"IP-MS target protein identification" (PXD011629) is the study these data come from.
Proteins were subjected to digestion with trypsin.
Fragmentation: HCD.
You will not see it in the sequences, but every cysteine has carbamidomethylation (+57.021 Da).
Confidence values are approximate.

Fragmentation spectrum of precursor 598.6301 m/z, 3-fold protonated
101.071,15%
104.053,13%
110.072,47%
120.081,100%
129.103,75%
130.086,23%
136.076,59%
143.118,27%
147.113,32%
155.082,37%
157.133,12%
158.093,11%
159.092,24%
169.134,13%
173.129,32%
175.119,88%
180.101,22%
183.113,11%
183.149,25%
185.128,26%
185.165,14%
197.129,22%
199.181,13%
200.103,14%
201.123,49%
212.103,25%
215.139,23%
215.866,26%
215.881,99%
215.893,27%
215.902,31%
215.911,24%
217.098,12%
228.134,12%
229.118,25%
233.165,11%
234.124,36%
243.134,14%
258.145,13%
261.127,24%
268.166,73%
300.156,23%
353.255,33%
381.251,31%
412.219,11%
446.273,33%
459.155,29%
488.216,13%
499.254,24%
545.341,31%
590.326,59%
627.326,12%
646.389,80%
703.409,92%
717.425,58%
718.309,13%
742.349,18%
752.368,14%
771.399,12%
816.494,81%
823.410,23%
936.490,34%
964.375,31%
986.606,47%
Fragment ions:
175.12,y_1+ +R
446.27,y_4+ +SAL
545.34,y_5+ +V
646.39,y_6+ +T
717.43,y_7+ +A
261.13,b_2+ +IM(+15.99)
718.31,b_7+
964.38,b_9+ +MD
158.09,y_1-NH3+
197.13,b_2-CH4SO+
268.17,b_3-CH4SO+
488.22,b_5-H2O+
104.05,imm. M
Likeliest peptide: IM(+15.99)ASSPDMDLATVSALR 0.99
PTMs: oxidation on M2
Elemental formula: C74H128N20O27S2
Monoisotopic mass: 1792.8699 Da
Error: -0.8 ppm
Bond coverage: 8 of 16
Protein: Pyrroline-5-carboxylate reductase 1, mitochondrial (PYCR1, P32322)
Location: 30-46
Neutral mass: 1792.868 Da